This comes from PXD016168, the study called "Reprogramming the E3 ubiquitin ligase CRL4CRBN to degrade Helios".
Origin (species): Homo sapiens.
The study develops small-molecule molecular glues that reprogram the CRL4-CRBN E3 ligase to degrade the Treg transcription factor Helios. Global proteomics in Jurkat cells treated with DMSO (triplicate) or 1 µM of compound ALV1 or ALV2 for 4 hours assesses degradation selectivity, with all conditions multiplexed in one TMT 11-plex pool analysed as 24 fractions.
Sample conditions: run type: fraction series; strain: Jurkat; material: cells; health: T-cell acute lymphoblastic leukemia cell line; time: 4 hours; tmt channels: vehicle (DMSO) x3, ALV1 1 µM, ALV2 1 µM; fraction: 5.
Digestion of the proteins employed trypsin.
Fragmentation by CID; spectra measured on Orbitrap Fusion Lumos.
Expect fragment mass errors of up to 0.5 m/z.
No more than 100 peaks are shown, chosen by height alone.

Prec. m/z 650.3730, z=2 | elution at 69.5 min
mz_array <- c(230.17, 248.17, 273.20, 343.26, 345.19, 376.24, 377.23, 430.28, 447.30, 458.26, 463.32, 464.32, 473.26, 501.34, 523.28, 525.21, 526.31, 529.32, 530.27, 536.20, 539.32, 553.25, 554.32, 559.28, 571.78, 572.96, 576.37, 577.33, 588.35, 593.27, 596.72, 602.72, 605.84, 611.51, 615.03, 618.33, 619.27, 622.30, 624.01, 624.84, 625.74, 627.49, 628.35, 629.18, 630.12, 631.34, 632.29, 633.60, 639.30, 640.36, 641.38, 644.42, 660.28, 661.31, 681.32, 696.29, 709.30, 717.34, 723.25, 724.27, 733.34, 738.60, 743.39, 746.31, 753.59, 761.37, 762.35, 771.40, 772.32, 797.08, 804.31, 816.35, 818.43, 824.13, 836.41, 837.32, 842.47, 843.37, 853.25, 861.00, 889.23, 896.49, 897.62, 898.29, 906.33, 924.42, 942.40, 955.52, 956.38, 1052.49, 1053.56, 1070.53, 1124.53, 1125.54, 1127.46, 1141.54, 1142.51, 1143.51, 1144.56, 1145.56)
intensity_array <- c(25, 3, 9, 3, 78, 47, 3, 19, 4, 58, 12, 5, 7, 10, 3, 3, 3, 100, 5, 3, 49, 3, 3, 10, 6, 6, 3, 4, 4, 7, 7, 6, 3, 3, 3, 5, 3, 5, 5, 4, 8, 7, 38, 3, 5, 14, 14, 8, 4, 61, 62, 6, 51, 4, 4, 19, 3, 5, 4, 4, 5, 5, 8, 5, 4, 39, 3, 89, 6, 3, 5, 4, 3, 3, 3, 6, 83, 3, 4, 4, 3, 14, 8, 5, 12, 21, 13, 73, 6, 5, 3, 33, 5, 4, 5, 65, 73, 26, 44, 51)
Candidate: (+229.16)-DLAMTYK(+229.16), probability 99%
PTMs: a TMT 6/10/11-plex tag on the N-terminus and a TMT 6/10/11-plex tag on K7; Bonds covered: 6 of 6; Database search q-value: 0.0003; Protein match: Nuclear distribution protein nudE homolog 1 (NDE1, Q9NXR1); Location: 20-26; Observed mass: 1298.731 Da; Residues the ladder does not order: none
Fragment ions: 376.24 [y1 +K(+229.16)], 539.32 [y2 +Y], 640.36 [y3 +T], 771.40 [y4 +M], 842.47 [y5 +A], 955.52 [y6 +L], 345.19 [b1 +(+229.16)-D], 458.26 [b2 +L], 529.32 [b3 +A], 660.28 [b4 +M], 761.37 [b5 +T], 924.42 [b6 +Y], 743.39 [b5-H2O], 906.33 [b6-H2O], 430.28 [a2], 501.34 [a3], 733.34 [a5], 896.49 [a6], 641.38 [precursor-H2O^2+], 377.23 [y1 M+1], 530.27 [b3 M+1], 661.31 [b4 M+1], 762.35 [b5 M+1], 772.32 [y4 M+1], 843.37 [y5 M+1], 956.38 [y6 M+1]